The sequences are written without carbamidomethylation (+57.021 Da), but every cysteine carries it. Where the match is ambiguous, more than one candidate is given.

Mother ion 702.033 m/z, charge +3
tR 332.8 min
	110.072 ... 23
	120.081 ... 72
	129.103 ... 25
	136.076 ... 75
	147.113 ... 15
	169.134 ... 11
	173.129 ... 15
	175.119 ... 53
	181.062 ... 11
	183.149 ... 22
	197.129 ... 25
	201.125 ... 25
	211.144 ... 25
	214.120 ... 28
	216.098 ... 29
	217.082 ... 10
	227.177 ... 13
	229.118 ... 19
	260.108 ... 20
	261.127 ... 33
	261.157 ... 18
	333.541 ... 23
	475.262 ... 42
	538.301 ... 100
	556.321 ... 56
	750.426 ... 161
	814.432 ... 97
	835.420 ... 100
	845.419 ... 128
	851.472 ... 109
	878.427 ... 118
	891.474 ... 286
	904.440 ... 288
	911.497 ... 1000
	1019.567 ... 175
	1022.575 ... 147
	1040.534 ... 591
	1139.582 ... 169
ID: VCLSSFASLVEPLYLSYR
Confidence: very likely, 90%
Mods: only the fixed ones; Precursor neutral mass: 2103.077 Da
Explained peaks:
	110.072 ... 23 <?>
	120.081 ... 72 <imm(F)>
	129.103 ... 25 <?>
	136.076 ... 75 <imm(Y)>
	147.113 ... 15 <?>
	169.134 ... 11 <?>
	173.129 ... 15 <internal LS-28>
	175.119 ... 53 <y1>
	181.062 ... 11 <?>
	183.149 ... 22 <internal PL-28>
	197.129 ... 25 <?>
	201.125 ... 25 <internal LS>
	211.144 ... 25 <internal PL>
	214.120 ... 28 <?>
	216.098 ... 29 <?>
	217.082 ... 10 <?>
	227.177 ... 13 <?>
	229.118 ... 19 <internal VE>
	260.108 ... 20 <b2>
	261.127 ... 33 <?>
	261.157 ... 18 <?>
	333.541 ... 23 <?>
	475.262 ... 42 <?>
	538.301 ... 100 <y4>
	556.321 ... 56 <?>
	750.426 ... 161 <?>
	814.432 ... 97 <y6>
	835.420 ... 100 <?>
	845.419 ... 128 <?>
	851.472 ... 109 <?>
	878.427 ... 118 <?>
	891.474 ... 286 <?>
	904.440 ... 288 <?>
	911.497 ... 1000 <y7>
	1019.567 ... 175 <?>
	1022.575 ... 147 <?>
	1040.534 ... 591 <y8>
	1139.582 ... 169 <?>

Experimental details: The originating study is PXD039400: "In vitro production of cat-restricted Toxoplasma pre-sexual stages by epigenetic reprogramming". Organisms in this study: Homo sapiens and Toxoplasma gondii RH. Cleaved with trypsin. The data come from Q Exactive HF.